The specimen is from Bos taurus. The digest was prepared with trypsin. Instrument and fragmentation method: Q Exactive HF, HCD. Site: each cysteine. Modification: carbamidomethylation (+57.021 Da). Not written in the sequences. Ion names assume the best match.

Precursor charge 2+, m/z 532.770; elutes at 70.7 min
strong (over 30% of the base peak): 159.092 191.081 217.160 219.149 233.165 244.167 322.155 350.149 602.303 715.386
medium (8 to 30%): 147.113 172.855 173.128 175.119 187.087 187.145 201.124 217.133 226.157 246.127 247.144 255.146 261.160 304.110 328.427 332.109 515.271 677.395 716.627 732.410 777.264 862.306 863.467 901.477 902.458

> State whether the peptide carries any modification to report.
The answer is no.

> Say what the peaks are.
175.119 is y1 +R | 515.271 is y4 +WGP | 602.303 is y5 +S | 715.386 is y6 +L | 350.149 is b2 +YW | 255.146 is y2-NH3 | 322.155 is a2 | 159.092 is imm W

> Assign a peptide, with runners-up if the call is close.
* YWLSWGPR | 99%

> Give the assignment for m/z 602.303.
That's y5 at m/z 602.303, in other words the last 5 residues (SWGPR), charge 1+.